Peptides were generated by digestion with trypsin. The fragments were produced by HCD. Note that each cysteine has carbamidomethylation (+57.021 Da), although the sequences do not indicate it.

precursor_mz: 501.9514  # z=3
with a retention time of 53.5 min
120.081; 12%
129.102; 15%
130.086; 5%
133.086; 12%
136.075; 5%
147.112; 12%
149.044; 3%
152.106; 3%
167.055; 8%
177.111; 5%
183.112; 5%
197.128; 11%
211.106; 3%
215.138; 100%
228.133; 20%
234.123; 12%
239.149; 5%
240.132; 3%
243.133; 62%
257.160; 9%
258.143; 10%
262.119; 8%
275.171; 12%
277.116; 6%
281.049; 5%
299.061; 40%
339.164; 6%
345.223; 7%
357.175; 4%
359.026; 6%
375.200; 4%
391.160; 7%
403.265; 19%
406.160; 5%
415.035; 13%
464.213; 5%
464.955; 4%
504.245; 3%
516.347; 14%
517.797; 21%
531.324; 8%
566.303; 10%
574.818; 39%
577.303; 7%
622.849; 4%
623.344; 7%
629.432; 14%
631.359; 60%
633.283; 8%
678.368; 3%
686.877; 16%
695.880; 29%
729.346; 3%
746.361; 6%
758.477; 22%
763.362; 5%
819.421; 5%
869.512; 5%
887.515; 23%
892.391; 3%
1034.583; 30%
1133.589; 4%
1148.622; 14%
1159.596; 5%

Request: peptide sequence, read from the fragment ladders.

A precursor at m/z 501.9514 with charge 3+ means a neutral mass of 1502.832 Da.

y series | from C-terminus | start H2O + H+ (19.018):
y1 147.112: +128.094 = K
y2 275.171: +128.059 = Q
y3 403.265: +128.094 = K
y4 516.347: +113.082 = L/I
y5 629.432: +113.085 = L/I
y6 758.477: +129.045 = E
y7 887.515: +129.038 = E
y8 1034.583: +147.068 = F
y9 1148.622: +114.039 = N
From the last y ion to the intact peptide (MH+): 355.22 = unidentified residues

These steps get as far as {355.22}NFEELLKQK, leaving the gaps open. Leu and Ile weigh the same, so both are written L.

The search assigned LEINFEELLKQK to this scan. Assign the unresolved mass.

The gap of 355.22 is LEI, calculated 355.211.
The whole peptide comes to 1502.834 Da, against 1502.832 measured.

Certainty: 99%
Interpreted peaks: y1 at 147.112 | y2 at 275.171 | y3 at 403.265 | y4 at 516.347 | y5 at 629.432 | y6 at 758.477 | y7 at 887.515 | y8 at 1034.583 | y8++ at 517.797 | y9 at 1148.622 | y9++ at 574.818 | y10++ at 631.359 | y11++ at 695.880 | b2 at 243.133 | y1-H2O at 129.102 | y1-NH3 at 130.086 | y2-H2O at 257.160 | y2-NH3 at 258.143 | y7-H2O at 869.512 | y9-NH3++ at 566.303 | y10-NH3++ at 622.849 | y11-H2O++ at 686.877 | b6-NH3 at 729.346 | a2 at 215.138 | internal-IN at 228.133 | internal-NF-CO at 234.123 | internal-NF at 262.119 | internal-FE at 277.116 | internal-EIN-H2O at 339.164 | internal-EIN at 357.175 | internal-INF at 375.200 | internal-NFE at 391.160 | internal-FEE at 406.160 | internal-EINF at 504.245 | F immonium at 120.081